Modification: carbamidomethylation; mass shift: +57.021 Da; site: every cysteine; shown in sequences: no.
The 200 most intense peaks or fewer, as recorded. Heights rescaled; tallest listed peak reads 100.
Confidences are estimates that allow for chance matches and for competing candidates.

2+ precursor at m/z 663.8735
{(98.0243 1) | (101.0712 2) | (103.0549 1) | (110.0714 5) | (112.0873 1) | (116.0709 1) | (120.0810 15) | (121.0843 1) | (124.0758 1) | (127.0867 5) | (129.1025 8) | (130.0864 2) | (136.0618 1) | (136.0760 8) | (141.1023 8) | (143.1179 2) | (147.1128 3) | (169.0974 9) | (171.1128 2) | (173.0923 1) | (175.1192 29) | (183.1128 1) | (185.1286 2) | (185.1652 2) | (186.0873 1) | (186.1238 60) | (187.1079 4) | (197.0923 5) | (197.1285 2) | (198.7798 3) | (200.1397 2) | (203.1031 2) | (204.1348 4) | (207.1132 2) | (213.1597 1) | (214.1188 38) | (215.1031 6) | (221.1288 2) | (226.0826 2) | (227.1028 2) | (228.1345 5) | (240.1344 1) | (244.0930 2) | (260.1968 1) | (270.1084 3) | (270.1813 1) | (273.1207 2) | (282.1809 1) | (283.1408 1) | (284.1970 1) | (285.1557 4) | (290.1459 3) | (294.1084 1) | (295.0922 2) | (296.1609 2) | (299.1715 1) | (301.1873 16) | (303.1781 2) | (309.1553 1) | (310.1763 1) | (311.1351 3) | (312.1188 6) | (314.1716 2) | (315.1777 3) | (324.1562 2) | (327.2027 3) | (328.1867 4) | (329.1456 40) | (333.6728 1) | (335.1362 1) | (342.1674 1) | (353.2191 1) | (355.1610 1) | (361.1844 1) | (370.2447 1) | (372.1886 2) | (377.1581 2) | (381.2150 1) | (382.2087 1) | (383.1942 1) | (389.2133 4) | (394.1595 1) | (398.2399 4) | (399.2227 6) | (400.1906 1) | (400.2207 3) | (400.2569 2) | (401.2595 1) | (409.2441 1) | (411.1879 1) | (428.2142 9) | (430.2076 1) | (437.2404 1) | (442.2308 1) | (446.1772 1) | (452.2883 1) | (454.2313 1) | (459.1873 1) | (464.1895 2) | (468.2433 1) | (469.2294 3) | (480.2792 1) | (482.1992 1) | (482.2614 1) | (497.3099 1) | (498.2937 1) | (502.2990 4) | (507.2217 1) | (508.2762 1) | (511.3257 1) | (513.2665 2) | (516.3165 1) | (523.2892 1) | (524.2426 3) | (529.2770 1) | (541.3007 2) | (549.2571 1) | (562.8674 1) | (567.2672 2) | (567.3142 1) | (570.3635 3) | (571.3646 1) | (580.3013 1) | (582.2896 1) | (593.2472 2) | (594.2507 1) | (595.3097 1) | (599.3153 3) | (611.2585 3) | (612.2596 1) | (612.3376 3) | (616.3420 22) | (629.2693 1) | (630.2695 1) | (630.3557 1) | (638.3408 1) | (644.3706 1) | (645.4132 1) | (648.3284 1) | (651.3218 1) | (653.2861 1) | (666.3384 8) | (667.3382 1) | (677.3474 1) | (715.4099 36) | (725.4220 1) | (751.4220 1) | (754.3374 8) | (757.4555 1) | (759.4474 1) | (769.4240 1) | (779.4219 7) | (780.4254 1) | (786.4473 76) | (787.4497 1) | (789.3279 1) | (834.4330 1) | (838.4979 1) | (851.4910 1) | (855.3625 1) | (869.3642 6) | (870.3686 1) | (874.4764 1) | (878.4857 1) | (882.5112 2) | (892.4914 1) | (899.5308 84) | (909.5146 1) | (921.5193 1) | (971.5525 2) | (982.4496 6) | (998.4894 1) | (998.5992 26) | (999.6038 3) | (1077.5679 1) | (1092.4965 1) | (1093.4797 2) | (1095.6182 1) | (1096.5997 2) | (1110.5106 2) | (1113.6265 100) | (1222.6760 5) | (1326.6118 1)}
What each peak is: 175.1192 is y(1), 290.1459 is y(2), 389.2133 is y(3), 502.2990 is y(4), 616.3420 is y(5), 715.4099 is y(6), 786.4473 is y(7), 899.5308 is y(8), 998.5992 is y(9), 1113.6265 is y(10), 214.1188 is b(2), 329.1456 is b(3), 428.2142 is b(4), 541.3007 is b(5), 612.3376 is b(6), 273.1207 is y(2)-NH3, 372.1886 is y(3)-NH3, 599.3153 is y(5)-NH3, 769.4240 is y(7)-NH3, 882.5112 is y(8)-NH3, 1095.6182 is y(10)-H2O, 1096.5997 is y(10)-NH3, 197.0923 is b(2)-NH3, 311.1351 is b(3)-H2O, 312.1188 is b(3)-NH3, 411.1879 is b(4)-NH3, 523.2892 is b(5)-H2O, 595.3097 is b(6)-NH3, 186.1238 is a(2), 400.2207 is a(4), 143.1179 is internal AV-CO, 171.1128 is internal AV, 185.1286 is internal LA, 185.1652 is internal VL-CO, 187.1079 is internal VD-CO, 200.1397 is internal NI-CO, 213.1597 is internal VL, 215.1031 is internal VD, 228.1345 is internal NI, 284.1970 is internal VLA, 285.1557 is internal AVN, 314.1716 is internal VDV, 327.2027 is internal VNI, 328.1867 is internal DVL, 398.2399 is internal LAVN, 399.2227 is internal DVLA, 442.2308 is internal NIVD, 112.0873 is imm(R-NH3), 787.4497 is y(7) iso1, 999.6038 is y(9) iso1
Suggested sequence: NVDVLAVNIVDR [99%]
Mods: none; Matched intensity: 72%; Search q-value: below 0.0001; Residues the ladder does not order: N1-V2
Likely also present: HPGQFVLVQLDTEYGER/3 at m/z 663.34, with 361.1844 is y(3), 524.2426 is y(4), 567.2672 is b(5), 653.2861 is y(5), 666.3384 is b(6), 754.3374 is y(6), 779.4219 is b(7), 869.3642 is y(7), 878.4857 is b(8), 982.4496 is y(8), 1110.5106 is y(9)

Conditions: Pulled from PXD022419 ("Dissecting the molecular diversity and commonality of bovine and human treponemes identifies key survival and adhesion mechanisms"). The digestion used trypsin. The mass spectrometer used for acquisition was Q Exactive.